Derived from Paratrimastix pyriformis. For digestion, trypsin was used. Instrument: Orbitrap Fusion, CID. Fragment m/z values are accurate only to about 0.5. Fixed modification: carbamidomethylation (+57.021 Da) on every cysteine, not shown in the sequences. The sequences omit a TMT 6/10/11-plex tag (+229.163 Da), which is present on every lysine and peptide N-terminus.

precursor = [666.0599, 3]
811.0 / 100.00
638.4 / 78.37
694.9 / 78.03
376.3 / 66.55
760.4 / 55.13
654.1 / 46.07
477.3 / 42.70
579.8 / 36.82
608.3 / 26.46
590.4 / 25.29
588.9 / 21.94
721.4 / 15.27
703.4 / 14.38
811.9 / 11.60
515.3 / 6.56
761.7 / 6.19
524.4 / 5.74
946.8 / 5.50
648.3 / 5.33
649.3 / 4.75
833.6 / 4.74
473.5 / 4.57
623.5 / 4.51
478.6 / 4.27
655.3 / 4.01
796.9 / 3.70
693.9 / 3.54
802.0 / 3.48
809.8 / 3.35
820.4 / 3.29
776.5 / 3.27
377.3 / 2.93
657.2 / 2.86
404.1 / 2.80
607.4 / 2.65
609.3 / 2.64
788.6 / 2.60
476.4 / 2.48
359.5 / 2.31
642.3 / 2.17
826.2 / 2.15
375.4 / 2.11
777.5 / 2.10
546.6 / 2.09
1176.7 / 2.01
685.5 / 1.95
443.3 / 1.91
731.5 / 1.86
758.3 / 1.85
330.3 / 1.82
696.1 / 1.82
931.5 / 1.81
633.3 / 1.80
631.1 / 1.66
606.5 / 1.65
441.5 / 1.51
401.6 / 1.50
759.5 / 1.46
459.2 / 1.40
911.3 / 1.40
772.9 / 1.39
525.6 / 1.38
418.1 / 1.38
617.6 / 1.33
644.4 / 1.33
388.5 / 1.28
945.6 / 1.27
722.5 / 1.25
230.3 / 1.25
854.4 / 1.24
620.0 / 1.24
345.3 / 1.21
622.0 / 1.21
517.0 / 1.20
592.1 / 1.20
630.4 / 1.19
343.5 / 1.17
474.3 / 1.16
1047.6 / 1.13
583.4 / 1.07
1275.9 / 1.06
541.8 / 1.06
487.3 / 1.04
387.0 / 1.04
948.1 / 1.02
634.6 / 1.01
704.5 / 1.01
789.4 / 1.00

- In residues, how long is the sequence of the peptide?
  13 residues long.

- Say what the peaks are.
  y_1 +K 376.3; y_2 +T 477.3; y_3 +M 608.3; y_4 +L 721.4; y_5 +V 820.4; b_3 +FM[Oxidation]V 623.5; b_5 +PL 833.6; b_6 +L 946.8; b_8 +TE 1176.7; b_8++ 588.9; b_9++ +V 638.4; b_10++ +L 694.9; b_11++ +M 760.4; y_3-H2O 590.4; b_7-H2O++ 515.3; b_8-H2O++ 579.8; y_4-H2O or b_4-NH3 703.4; b_12++ or y_12++ 811.0; y_3 iso1 609.3; y_4 iso1 722.5

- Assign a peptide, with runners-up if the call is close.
  FM[Oxidation]VPLLTEVLMTK (99%)

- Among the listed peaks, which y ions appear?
  y1, y2, y3, y4 and y5.

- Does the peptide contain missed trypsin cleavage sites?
  No missed cleavages.

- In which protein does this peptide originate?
  Importin subunit beta-1 (PAPYR_1451, A0ABQ8USY4), residues 322 to 334.

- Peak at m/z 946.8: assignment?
  That's b_6 at m/z 946.8, in other words the first 6 residues (FMVPLL), charge 1+.